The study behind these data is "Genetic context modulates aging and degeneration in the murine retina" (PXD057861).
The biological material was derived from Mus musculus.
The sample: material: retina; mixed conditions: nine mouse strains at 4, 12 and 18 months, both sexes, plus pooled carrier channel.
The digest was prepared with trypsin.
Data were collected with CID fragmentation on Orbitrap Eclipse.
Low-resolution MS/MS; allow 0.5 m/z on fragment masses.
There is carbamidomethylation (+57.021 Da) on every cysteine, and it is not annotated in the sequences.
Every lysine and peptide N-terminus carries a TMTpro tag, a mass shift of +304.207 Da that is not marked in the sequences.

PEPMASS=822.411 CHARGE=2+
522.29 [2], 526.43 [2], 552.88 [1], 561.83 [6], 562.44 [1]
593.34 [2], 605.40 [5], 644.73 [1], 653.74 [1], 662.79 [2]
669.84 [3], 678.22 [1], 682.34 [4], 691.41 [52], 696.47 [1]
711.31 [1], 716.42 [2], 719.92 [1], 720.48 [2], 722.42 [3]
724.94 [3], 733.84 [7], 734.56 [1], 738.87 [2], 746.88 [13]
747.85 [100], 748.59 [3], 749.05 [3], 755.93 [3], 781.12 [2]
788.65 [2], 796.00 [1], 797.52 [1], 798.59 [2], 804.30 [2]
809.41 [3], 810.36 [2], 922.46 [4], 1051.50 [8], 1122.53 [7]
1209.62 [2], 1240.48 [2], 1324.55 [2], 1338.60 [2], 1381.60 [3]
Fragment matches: b4 (809.41); b5 +L (922.46); b6 +E (1051.50); b7 +A (1122.53); b8 +S (1209.62); b10 +DG (1381.60); b4 M+1 (810.36)
Hits:
1) FDEILEASDGIM, probability 90%
Modified residues: only the fixed ones
Calculated monoisotopic mass: 1642.8085 Da
Intensity explained: 11%
Backbone bonds with an ion: 6 of 11
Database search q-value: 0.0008
From protein: Pyruvate kinase PKM (Pkm, P52480)
Position in protein: 280-291
Species: Mus musculus
Precursor neutral mass: 1642.807 Da
Termini: one end was not made by the enzyme
Residues whose order the peaks leave open: F1-I4, D9-G10, I11-M12